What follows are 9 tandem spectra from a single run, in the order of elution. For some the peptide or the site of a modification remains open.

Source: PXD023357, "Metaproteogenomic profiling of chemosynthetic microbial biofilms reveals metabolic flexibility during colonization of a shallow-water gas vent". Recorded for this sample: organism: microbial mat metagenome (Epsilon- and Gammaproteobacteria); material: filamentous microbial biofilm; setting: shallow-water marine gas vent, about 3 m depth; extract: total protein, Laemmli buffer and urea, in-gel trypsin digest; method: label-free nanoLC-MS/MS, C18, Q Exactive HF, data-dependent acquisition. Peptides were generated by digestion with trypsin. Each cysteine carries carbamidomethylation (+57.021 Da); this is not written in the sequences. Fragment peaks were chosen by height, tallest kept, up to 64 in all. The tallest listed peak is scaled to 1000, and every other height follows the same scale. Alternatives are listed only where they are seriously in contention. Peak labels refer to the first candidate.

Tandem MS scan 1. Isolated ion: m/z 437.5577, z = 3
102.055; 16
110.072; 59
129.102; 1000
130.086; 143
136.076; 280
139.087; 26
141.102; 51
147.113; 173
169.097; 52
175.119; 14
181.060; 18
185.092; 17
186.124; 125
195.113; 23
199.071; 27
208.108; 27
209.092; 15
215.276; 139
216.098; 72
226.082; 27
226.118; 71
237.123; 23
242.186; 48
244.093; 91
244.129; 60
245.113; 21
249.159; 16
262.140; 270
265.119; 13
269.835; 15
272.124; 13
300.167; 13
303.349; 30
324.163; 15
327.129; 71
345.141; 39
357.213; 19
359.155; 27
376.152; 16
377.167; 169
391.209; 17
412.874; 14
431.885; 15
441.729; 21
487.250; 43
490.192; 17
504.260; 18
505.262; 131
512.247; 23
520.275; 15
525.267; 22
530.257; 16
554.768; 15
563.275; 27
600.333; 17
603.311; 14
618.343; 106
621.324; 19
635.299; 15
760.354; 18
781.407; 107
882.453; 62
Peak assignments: y(1) = 147.11, y(2) = 262.14, y(3) = 377.17, y(4) = 505.26, y(5) = 618.34, y(6) = 781.41, y(6)^2+ = 391.21, y(7) = 882.45, y(7)^2+ = 441.73, y(9)^2+ = 563.28, b(2) = 186.12, b(3) = 300.17, b(5) = 530.26, b(9)^2+ = 525.27, y(1)-H2O = 129.10, y(1)-NH3 = 130.09, y(2)-H2O = 244.13, y(2)-NH3 = 245.11, y(3)-H2O = 359.16, y(4)-H2O = 487.25, y(5)-H2O = 600.33, b(2)-NH3 = 169.10, b(5)-H2O = 512.25, parent-NH3^3+ = 431.89, int(NE-CO) = 216.10, int(NE-H2O) = 226.08, int(TY-CO) = 237.12, int(LK) = 242.19, int(NE) = 244.09, int(TY) = 265.12, int(NET-H2O) = 327.13, int(NET) = 345.14, int(LKD) = 357.21, int(YLKD) = 520.28, Imm-E = 102.06, Imm-Y = 136.08
ID: GKNETYLKDDK
How sure: high
Calculated monoisotopic mass: 1309.6514 Da; Explained intensity: 82%; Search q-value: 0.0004; Measured neutral mass: 1309.651 Da

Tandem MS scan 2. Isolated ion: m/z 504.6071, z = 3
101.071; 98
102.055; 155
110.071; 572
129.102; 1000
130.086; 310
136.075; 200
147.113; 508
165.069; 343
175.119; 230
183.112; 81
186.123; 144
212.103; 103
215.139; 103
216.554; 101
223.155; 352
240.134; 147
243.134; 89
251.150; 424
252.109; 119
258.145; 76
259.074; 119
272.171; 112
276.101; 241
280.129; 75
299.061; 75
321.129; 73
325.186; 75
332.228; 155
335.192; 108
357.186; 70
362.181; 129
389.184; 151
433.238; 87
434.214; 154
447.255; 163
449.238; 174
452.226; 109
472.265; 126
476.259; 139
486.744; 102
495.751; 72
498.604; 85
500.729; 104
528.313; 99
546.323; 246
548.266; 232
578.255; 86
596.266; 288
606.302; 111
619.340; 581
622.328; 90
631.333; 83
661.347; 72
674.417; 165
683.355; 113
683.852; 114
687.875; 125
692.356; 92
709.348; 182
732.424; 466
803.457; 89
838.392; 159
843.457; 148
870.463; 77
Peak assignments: y(1) = 147.11, y(3) = 332.23, y(4) = 447.26, y(5) = 546.32, y(6) = 674.42, y(7) = 803.46, y(11)^2+ = 631.33, y(12)^2+ = 687.88, b(2) = 251.15, b(5) = 596.27, b(6) = 709.35, b(7) = 838.39, b(12)^2+ = 683.36, y(1)-H2O = 129.10, y(1)-NH3 = 130.09, y(5)-H2O = 528.31, y(11)-H2O^2+ = 622.33, b(3)-H2O = 362.18, b(5)-H2O = 578.26, a(2) = 223.16, parent-H2O^3+ = 498.60, Imm-E = 102.06, Imm-H = 110.07, b(12)^2+ M+1 = 683.85
ID: HLESELEKVDGKK
How sure: high
Calculated monoisotopic mass: 1510.7991 Da; Explained intensity: 50%; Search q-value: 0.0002; Measured neutral mass: 1510.799 Da

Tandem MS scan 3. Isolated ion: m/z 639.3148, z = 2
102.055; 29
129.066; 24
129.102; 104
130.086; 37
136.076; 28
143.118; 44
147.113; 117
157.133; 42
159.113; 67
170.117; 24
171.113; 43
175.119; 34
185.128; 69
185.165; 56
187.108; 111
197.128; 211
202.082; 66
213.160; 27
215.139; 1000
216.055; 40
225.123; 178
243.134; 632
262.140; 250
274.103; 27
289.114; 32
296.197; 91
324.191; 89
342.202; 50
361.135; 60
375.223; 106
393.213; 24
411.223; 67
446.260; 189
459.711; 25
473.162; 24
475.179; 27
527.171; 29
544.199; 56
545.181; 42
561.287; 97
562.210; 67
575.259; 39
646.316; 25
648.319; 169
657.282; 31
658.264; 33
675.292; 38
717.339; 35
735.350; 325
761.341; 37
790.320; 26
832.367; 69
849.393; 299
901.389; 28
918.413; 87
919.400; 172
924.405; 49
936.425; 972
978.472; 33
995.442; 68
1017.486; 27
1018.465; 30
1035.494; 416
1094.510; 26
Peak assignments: y(1) = 147.11, y(2) = 262.14, y(3) = 375.22, y(4) = 446.26, y(5) = 561.29, y(6) = 648.32, y(7) = 735.35, y(8) = 849.39, y(9) = 936.43, y(10) = 1035.49, b(2) = 243.13, b(3) = 342.20, b(7) = 717.34, b(8) = 832.37, y(1)-H2O = 129.10, y(1)-NH3 = 130.09, y(9)-H2O = 918.41, y(9)-NH3 = 919.40, y(9)-H2O^2+ = 459.71, y(10)-H2O = 1017.49, y(10)-NH3 = 1018.47, b(2)-H2O = 225.12, b(3)-H2O = 324.19, b(4)-H2O = 411.22, a(1) = 102.06, a(2) = 215.14, int(AL-CO) = 157.13, int(VS-CO) = 159.11, int(AL) = 185.13, int(LV-CO) = 185.17, int(VS) = 187.11, int(SN) = 202.08, int(LV) = 213.16, int(SDA) = 274.10, int(SNS) = 289.11, int(SSDA) = 361.14
ID: ELVSNSSDALDK
How sure: low
Alternative assignments: ELVSNSSDAIDK (low)
The I/L forms fit the peaks equally well.
Measured neutral mass: 1276.615 Da

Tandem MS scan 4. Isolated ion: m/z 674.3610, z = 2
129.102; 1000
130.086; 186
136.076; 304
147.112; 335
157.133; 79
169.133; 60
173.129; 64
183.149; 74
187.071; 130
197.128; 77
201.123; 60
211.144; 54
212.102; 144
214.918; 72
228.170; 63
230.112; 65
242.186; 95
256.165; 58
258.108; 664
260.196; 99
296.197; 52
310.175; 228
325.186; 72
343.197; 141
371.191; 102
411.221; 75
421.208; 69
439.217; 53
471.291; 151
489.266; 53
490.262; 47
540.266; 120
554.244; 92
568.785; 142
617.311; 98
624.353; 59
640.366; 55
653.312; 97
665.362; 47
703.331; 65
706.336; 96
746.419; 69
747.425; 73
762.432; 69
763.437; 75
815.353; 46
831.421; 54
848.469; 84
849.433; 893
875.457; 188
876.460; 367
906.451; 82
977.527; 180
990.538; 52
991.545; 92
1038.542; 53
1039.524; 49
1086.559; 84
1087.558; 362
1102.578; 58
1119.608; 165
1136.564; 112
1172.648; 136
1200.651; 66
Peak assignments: y(1) = 147.11, y(2) = 310.18, y(3) = 439.22, y(4) = 554.24, y(5) = 653.31, y(7) = 849.43, y(8) = 977.53, y(8)^2+ = 489.27, b(2) = 187.07, b(3) = 258.11, b(4) = 371.19, b(10) = 1038.54, y(1)-H2O = 129.10, y(1)-NH3 = 130.09, y(3)-H2O = 421.21, y(7)-H2O = 831.42, a(3) = 230.11, a(4) = 343.20, int(PV-CO) = 169.13, int(PV) = 197.13, int(LK) = 242.19, int(PVV) = 296.20, int(PVVD) = 411.22, int(PVVDE) = 540.27, int(PVVDEY) = 703.33, Imm-Y = 136.08
ID: ADALKPVVDEYK
How sure: high
Calculated monoisotopic mass: 1346.7082 Da; Explained intensity: 58%; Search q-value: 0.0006; Measured neutral mass: 1346.707 Da

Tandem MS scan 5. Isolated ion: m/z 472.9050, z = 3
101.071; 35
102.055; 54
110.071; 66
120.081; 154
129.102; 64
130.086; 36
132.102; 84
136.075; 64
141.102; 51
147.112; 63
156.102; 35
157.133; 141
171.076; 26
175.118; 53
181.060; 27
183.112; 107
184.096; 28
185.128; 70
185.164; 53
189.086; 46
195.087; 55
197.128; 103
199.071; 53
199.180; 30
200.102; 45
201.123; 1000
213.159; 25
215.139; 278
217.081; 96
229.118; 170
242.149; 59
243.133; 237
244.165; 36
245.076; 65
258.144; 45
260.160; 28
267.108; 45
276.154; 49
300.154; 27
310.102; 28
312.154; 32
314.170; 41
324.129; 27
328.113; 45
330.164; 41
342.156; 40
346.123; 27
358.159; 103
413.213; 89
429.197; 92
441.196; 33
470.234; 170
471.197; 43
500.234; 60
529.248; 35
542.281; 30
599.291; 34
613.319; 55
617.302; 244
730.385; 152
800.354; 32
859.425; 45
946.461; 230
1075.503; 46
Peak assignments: y(1) = 147.11, y(2) = 276.15, y(3) = 413.21, y(4) = 470.23, y(5) = 617.30, y(6) = 730.39, y(7) = 859.43, y(8) = 946.46, y(9) = 1075.50, b(2) = 229.12, y(1)-H2O = 129.10, y(1)-NH3 = 130.09, y(2)-H2O = 258.14, y(5)-H2O = 599.29, y(9)-H2O^2+ = 529.25, a(2) = 201.12, int(ES-CO) = 189.09, int(GH) = 195.09, int(ES-H2O) = 199.07, int(IE-CO) = 215.14, int(ES) = 217.08, int(IE) = 243.13, int(HE) = 267.11, int(IES-H2O) = 312.15, int(GHE) = 324.13, int(ESE-H2O) = 328.11, int(IES) = 330.16, int(FGH) = 342.16, int(ESE) = 346.12, int(FGHE) = 471.20, Imm-E = 102.06, Imm-H = 110.07, Imm-F = 120.08
ID: DLIESELFGHEK
How sure: high
Calculated monoisotopic mass: 1415.6933 Da; Explained intensity: 70%; Measured neutral mass: 1415.693 Da

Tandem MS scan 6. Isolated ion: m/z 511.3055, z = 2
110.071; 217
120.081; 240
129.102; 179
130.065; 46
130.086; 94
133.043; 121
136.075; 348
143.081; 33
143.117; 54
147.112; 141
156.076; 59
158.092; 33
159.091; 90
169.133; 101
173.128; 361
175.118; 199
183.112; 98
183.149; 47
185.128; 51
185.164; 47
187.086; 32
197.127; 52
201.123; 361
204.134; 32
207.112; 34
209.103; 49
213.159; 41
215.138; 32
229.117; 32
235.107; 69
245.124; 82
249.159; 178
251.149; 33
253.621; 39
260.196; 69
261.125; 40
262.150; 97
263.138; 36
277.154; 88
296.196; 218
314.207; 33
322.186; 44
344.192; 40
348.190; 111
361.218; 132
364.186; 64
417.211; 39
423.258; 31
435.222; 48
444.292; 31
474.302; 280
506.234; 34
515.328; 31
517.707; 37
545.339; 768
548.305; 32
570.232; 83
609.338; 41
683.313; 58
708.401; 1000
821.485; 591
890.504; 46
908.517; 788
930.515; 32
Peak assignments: y(1) = 175.12, y(2) = 262.15, y(3) = 361.22, y(4) = 474.30, y(5) = 545.34, y(6) = 708.40, y(7) = 821.49, y(8) = 908.52, b(2) = 201.12, b(3) = 314.21, b(5) = 548.31, y(1)-NH3 = 158.09, y(2)-NH3 = 245.12, y(3)-NH3 = 344.19, y(8)-H2O = 890.50, b(2)-H2O = 183.11, b(3)-H2O = 296.20, a(2) = 173.13, int(AL) = 185.13, int(LV-CO) = 185.16, int(YA-CO) = 207.11, int(LV) = 213.16, int(YA) = 235.11, int(LY-CO) = 249.16, int(LY) = 277.15, int(LYA) = 348.19, int(SLY) = 364.19, int(SLYA) = 435.22, Imm-Y = 136.08
ID: ISLYALVSR
How sure: high
Calculated monoisotopic mass: 1020.5968 Da; Explained intensity: 73%; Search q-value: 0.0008; Measured neutral mass: 1020.596 Da

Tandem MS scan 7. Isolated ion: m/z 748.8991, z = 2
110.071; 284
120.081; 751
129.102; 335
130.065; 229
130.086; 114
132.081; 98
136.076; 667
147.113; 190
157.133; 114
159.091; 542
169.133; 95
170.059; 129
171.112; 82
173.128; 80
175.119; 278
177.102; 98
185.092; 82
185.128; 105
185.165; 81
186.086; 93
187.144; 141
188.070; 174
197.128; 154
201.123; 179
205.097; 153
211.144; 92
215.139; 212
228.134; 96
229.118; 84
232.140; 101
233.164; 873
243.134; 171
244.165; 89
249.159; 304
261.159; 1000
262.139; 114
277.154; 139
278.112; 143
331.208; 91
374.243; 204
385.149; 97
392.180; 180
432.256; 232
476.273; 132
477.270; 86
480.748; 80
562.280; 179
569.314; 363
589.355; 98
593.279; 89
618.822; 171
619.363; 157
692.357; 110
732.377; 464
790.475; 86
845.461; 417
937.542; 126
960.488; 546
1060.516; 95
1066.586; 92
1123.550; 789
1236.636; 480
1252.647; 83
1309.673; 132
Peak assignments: y(1) = 175.12, y(2) = 232.14, y(3) = 331.21, y(4) = 432.26, y(5) = 569.31, y(6) = 732.38, y(7) = 845.46, y(8) = 960.49, y(8)^2+ = 480.75, y(9) = 1123.55, y(9)^2+ = 562.28, y(10) = 1236.64, y(10)^2+ = 618.82, y(11)^2+ = 692.36, b(2) = 261.16, b(3) = 374.24, a(2) = 233.16, int(TV-CO) = 173.13, int(TV) = 201.12, int(DL) = 229.12, int(LY-CO) = 249.16, int(LY) = 277.15, int(LYD) = 392.18, Imm-H = 110.07, Imm-F = 120.08, Imm-Y = 136.08
ID: LFLYDLYHTVGR
How sure: high
Calculated monoisotopic mass: 1495.7823 Da; Explained intensity: 63%; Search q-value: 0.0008; Measured neutral mass: 1495.784 Da

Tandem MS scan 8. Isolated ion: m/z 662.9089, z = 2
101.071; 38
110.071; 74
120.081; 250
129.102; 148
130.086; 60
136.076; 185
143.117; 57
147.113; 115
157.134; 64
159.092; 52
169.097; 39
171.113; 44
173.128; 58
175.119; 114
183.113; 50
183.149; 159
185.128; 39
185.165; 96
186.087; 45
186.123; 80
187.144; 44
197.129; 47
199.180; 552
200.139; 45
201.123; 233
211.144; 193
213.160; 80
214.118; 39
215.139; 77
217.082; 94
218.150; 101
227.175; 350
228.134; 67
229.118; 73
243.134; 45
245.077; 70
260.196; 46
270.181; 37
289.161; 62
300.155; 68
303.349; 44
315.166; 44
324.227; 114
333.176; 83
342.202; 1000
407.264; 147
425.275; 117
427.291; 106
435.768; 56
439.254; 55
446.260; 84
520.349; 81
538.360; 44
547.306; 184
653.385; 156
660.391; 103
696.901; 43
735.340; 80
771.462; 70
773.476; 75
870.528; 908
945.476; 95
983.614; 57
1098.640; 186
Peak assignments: y(1) = 147.11, y(2) = 218.15, y(3) = 333.18, y(4) = 446.26, y(5) = 547.31, y(6) = 660.39, y(7) = 773.48, y(8) = 870.53, y(8)^2+ = 435.77, y(9) = 983.61, y(10) = 1098.64, b(2) = 227.18, b(3) = 342.20, y(1)-H2O = 129.10, y(1)-NH3 = 130.09, y(2)-H2O = 200.14, y(2)-NH3 = 201.12, y(3)-H2O = 315.17, a(2) = 199.18, int(IP-CO) = 183.15, int(IT-CO) = 187.14, int(IT-H2O) = 197.13, int(IP) = 211.14, int(IT) = 215.14, int(LD) = 229.12, int(IDA) = 300.16, int(IPL) = 324.23, int(PLIT) = 425.28, int(LDIP) = 439.25, int(PLITI) = 538.36, int(PLITID) = 653.39
ID: LLDIPLITIDAK
How sure: high
Calculated monoisotopic mass: 1323.8014 Da; Explained intensity: 69%; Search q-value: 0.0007; Measured neutral mass: 1323.803 Da

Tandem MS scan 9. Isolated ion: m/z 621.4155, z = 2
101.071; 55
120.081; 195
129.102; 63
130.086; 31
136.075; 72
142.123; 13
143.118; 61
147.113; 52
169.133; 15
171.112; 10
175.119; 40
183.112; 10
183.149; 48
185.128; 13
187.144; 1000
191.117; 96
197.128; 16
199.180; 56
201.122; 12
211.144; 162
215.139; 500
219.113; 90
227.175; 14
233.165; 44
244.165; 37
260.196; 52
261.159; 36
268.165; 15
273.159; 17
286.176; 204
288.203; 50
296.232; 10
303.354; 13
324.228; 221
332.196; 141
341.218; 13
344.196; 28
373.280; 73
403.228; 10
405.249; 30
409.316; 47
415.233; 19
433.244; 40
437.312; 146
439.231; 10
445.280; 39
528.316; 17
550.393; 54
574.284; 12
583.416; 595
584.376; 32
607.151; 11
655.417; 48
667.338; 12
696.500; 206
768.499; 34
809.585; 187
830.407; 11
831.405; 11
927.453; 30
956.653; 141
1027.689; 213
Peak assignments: y(1) = 147.11, y(2) = 260.20, y(3) = 373.28, y(5) = 583.42, y(6) = 696.50, y(7) = 809.59, y(8) = 956.65, y(9) = 1027.69, b(2) = 215.14, b(3) = 286.18, b(4) = 433.24, y(1)-H2O = 129.10, y(1)-NH3 = 130.09, b(2)-H2O = 197.13, b(3)-H2O = 268.17, b(4)-H2O = 415.23, b(5)-H2O = 528.32, a(2) = 187.14, a(4) = 405.25, int(LP-CO) = 183.15, int(LA) = 185.13, int(AF-CO) = 191.12, int(LL-CO) = 199.18, int(LP) = 211.14, int(AF) = 219.11, int(LL) = 227.18, int(FL-CO) = 233.17, int(FL) = 261.16, int(LLP) = 324.23, int(LAF) = 332.20, int(LLPL) = 437.31, int(LAFL) = 445.28, Imm-F = 120.08
ID: TLAFLLPLILK
How sure: high
Calculated monoisotopic mass: 1240.8159 Da; Explained intensity: 86%; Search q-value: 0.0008; Measured neutral mass: 1240.816 Da